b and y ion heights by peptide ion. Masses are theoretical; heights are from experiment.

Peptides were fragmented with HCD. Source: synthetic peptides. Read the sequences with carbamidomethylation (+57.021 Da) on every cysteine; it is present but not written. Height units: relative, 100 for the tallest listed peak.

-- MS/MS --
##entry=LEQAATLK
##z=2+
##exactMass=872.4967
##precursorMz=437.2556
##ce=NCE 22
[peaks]
- 147.113/4 "y1"
- 243.134/55 "b2"
- 260.197/3 "y2"
- 316.192/7 "y6++"
- 361.245/5 "y3"
- 371.193/7 "b3"
- 380.714/3 "y7++"
- 432.282/7 "y4"
- 442.230/2 "b4"
- 503.319/21 "y5"
- 631.377/100 "y6"
- 760.420/30 "y7"

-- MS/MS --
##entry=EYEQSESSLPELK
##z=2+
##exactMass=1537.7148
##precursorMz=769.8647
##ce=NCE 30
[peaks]
- 147.113/12 "y1"
- 260.197/19 "y2"
- 293.113/16 "b2"
- 422.156/6 "b3"
- 486.292/100 "y4"
- 599.376/12 "y5"
- 686.408/18 "y6"
- 773.440/39 "y7"
- 902.483/21 "y8"
- 989.515/55 "y9"
- 1117.573/20 "y10"
- 1246.616/13 "y11"

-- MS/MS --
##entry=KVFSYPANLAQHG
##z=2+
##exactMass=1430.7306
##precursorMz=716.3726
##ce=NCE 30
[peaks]
- 213.098/60 "y2"
- 228.171/16 "b2"
- 341.157/11 "y3"
- 375.239/11 "b3"
- 404.209/7 "y8++"
- 412.194/18 "y4"
- 454.237/2 "b8++"
- 462.271/6 "b4"
- 485.741/5 "y9++"
- 510.779/3 "b9++"
- 525.278/9 "y5"
- 546.298/1 "b10++"
- 602.791/1 "y11++"
- 625.334/24 "b5"
- 639.321/9 "y6"
- 678.857/5 "b12++"
- 710.358/6 "y7"
- 807.411/100 "y8"
- 907.467/6 "b8"
- 970.474/18 "y9"
- 1020.551/4 "b9"
- 1057.506/22 "y10"
- 1091.588/7 "b10"
- 1204.575/41 "y11"
- 1219.647/12 "b11"
- 1303.643/9 "y12"

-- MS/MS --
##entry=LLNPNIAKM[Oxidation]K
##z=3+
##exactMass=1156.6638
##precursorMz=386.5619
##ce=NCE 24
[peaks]
- 147.113/3 "y1"
- 227.175/20 "b2"
- 294.148/5 "y2"
- 341.218/4 "b3"
- 360.707/6 "y6++"
- 409.234/99 "y7++"
- 422.243/3 "y3"
- 466.255/100 "y8++"
- 493.280/14 "y4"
- 522.797/39 "y9++"
- 552.314/3 "b5"
- 606.364/9 "y5"
- 720.407/8 "y6"
- 817.460/25 "y7"